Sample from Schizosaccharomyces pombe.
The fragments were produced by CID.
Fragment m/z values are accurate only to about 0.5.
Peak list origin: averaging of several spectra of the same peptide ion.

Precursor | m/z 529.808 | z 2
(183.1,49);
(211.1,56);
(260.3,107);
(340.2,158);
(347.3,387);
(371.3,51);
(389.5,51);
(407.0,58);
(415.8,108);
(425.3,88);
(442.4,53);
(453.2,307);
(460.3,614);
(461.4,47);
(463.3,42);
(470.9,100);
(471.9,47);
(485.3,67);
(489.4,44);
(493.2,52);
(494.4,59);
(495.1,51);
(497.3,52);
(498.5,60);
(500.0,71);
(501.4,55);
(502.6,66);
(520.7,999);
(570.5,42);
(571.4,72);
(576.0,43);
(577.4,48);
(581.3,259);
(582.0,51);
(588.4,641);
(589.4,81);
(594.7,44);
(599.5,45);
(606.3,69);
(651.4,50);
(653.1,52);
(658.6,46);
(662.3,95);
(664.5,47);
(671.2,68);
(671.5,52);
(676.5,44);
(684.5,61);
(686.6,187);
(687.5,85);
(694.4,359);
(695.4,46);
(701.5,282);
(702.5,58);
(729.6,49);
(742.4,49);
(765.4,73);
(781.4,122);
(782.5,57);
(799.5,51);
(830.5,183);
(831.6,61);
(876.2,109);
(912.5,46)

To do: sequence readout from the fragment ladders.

The neutral mass calculated from the precursor m/z 529.808 and charge 2+ is 1057.601 Da.

Series: y; read from: C-terminus; start: water plus a proton (19.018):
y2 260.3: +241.3 = a gap consistent with K/Q + L/I
y3 347.3: +87.0 = S
y4 460.3: +113.0 = L/I
y5 588.4: +128.1 = K/Q
y6 701.5: +113.1 = L/I
y7 830.5: +129.0 = E
Mass difference, last y ion to MH+: 228.1 = a gap consistent with D + L/I, or E + V, or M + P, or N + N

b series read N-terminus first; origin at a proton (1.007):
b? 799.5: +798.5 = an unassigned stretch
b? 912.5: +113.0 = L/I
The whole peptide (MH+ - H2O) lies 128.1 above the last b ion, matching K/Q

Together the steps give {228.1}EL(K/Q)LSL(K/Q), with each open stretch written as its mass. L is written for L/I.

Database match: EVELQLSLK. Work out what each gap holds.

Gap 228.1 -> EV (228.111)
Peptide mass: 1057.602 Da (calculated).

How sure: very strong, 99%
Fragment annotation: 211.1: b2-H2O; 260.3: y2; 340.2: b3-H2O; 347.3: y3; 415.8: y7^2; 442.4: y4-H2O; 453.2: b4-H2O; 460.3: y4; 461.4: y4 13C; 520.7: prec-H2O^2; 581.3: b5-H2O; 588.4: y5; 589.4: y5 13C; 694.4: b6-H2O; 701.5: y6; 702.5: y6 13C; 781.4: b7-H2O; 799.5: b7; 830.5: y7; 831.6: y7 13C; 912.5: b8